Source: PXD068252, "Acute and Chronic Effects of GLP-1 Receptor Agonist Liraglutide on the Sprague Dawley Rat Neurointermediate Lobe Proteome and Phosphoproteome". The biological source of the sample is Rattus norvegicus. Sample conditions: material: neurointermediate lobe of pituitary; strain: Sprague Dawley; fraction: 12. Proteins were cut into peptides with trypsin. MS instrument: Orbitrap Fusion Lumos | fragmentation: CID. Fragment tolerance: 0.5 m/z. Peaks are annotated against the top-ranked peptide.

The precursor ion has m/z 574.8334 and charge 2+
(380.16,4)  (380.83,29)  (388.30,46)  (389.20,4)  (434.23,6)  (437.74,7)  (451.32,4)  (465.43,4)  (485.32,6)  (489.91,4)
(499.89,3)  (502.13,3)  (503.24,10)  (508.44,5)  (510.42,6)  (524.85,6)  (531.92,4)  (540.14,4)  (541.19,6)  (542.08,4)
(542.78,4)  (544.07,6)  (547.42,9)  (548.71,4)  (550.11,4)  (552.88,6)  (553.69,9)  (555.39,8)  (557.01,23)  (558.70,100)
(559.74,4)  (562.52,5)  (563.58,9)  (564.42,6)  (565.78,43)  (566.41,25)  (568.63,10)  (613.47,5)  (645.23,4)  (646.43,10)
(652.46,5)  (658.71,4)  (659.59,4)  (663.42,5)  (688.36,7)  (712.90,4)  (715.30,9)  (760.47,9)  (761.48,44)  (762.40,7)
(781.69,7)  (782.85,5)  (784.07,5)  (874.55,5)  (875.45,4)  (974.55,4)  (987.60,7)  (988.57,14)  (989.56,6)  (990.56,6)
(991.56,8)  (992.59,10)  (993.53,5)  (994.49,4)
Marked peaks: 388.30 y3 | 503.24 y4 | 715.30 y6 | 434.23 b1 | 547.42 b2 | 646.43 b3 | 761.48 b4 | 974.55 b6 | 485.32 y4-H2O | 565.78 precursor-H2O++ | 389.20 y3 iso1 | 762.40 b4 iso1
Candidates:
- [TMTpro]-EIVDNVR (high)
Chemical formula: C43[13C]7H86N12[15N]2O16 | Bond coverage: 5 of 6 | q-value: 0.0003 | From protein: DNA topoisomerase IIB (Top2b, Q63177) | Residues: 127-133 | Protein's organism: Rattus norvegicus | Measured neutral mass: 1147.652 Da | Order not fixed by the main ion series: N5-V6